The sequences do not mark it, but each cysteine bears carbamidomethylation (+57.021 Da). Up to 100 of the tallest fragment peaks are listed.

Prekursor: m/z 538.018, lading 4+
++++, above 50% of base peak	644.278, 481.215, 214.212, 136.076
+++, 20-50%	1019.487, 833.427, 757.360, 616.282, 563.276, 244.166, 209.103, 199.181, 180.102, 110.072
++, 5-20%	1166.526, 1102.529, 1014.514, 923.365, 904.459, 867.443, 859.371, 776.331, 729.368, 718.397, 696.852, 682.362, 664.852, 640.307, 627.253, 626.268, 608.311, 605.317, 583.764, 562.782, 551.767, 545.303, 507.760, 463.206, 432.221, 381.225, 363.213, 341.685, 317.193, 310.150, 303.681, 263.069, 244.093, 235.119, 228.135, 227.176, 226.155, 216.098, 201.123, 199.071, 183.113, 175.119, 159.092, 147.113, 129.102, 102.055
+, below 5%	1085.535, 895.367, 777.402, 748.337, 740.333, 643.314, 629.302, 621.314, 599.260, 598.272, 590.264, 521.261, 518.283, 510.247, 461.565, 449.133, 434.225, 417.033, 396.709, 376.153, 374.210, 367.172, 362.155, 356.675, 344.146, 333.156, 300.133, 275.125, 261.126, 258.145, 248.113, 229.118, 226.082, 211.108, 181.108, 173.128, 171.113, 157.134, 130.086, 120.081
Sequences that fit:
* HATGNYIIIM(ox)DADLSHHPK	0.99
Modifications: oxidation on M10 | Theoretical neutral mass: 2148.0422 Da | Explained intensity: 66% | Backbone bonds with an ion: 17 of 18 | From protein: Dolichol-phosphate mannosyltransferase subunit 1 (DPM1, O60762) | Location: 108-126 | Organism: Homo sapiens
Fragment matches:
| m/z | ion |
|---|---|
| 147.113 | y1 |
| 244.166 | y2 |
| 381.225 | y3 |
| 518.283 | y4 |
| 605.317 | y5 |
| 718.397 | y6 |
| 833.427 | y7 |
| 904.459 | y8 |
| 1019.487 | y9 |
| 510.247 | y9²⁺ |
| 1166.526 | y10 |
| 583.764 | y10²⁺ |
| 640.307 | y11²⁺ |
| 696.852 | y12²⁺ |
| 209.103 | b2 |
| 310.150 | b3 |
| 367.172 | b4 |
| 481.215 | b5 |
| 644.278 | b6 |
| 757.360 | b7 |
| 129.102 | y1-H2O |
| 130.086 | y1-NH3 |
| 226.155 | y2-H2O |
| 363.213 | y3-H2O |
| 1102.529 | y10-CH4SO |
| 551.767 | y10-CH4SO²⁺ |
| 608.311 | y11-CH4SO²⁺ |
| 664.852 | y12-CH4SO²⁺ |
| 463.206 | b5-H2O |
| 626.268 | b6-H2O |
| 627.253 | b6-NH3 |
| 740.333 | b7-NH3 |
| 181.108 | a2 |
| 616.282 | a6 |
| 729.368 | a7 |
| 173.128 | internal LS-CO |
| 183.113 | internal LS-H2O |
| 199.181 | internal II-CO |
| 201.123 | internal LS |
| 227.176 | internal II |
| 229.118 | internal DL |
| 235.119 | internal HP |
| 261.126 | internal IM(ox) |
| 263.069 | internal M(ox)D |
| 275.125 | internal HH |
| 344.146 | internal SHH-H2O |
| 362.155 | internal SHH |
| 374.210 | internal IIM(ox) |
| 376.153 | internal IM(ox)D |
| 449.133 | internal M(ox)DAD |
| 110.072 | H immonium |
| 136.076 | Y immonium |
Probable second peptide in the scan: NEEVQFGQHLDAAR/3 at m/z 538.59, with y1 175.119, b2 244.093, y3 317.193, y4 432.221, y5 545.303, y6 682.362, y8 867.443, y9 1014.514

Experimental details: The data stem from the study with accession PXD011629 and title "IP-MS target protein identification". The sample: material: SDS-PAGE gel band of immunoprecipitate; treatment: immunoprecipitation with monoclonal antibody; extract: antibody pull-down, in-gel digest. Proteolysis: trypsin. Fragmented using HCD.